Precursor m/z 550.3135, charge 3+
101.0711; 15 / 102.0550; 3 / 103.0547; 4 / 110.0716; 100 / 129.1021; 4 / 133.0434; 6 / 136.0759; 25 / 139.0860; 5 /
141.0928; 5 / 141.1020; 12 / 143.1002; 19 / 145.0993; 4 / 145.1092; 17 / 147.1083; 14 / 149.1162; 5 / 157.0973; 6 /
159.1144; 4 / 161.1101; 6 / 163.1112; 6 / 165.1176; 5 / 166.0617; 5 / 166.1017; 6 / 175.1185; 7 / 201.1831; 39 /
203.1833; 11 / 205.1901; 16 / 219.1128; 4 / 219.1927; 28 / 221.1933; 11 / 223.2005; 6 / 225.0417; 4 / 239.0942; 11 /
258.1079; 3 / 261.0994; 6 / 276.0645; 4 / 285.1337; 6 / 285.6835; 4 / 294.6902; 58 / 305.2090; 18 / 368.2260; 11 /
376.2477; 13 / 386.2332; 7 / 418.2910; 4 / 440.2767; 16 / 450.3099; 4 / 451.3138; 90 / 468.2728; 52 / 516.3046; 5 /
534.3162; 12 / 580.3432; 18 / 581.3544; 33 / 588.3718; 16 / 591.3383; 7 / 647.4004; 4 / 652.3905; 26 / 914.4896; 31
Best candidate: [+304.2054]-YIAFDFHK[+304.2054]
Probability: 0.98
Modified residues: an iTRAQ 8-plex tag on the N-terminus and an iTRAQ 8-plex tag on K8
Chemical formula: C66[13C]14H117N17[15N]2O18
Calculated monoisotopic mass: 1647.9234 Da
Error: -2.9 ppm
Share of listed intensity explained: 57%
Precursor neutral mass: 1647.919 Da
Order taken from the database: F4-D5
Identified fragments:
imm. H 110.0716
imm. Y 136.0759
AF internal 219.1128
FH internal 285.1337
y2²⁺ 294.6902
cleaved tag 305.2090
y3²⁺ 368.2260
a1 440.2767
y1 451.3138
b1 468.2728
b2 581.3544
y2 588.3718
y7²⁺ 591.3383
b3 652.3905
b5 914.4896

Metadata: Proteins were proteolysed with trypsin. The measurements were made on Q Exactive.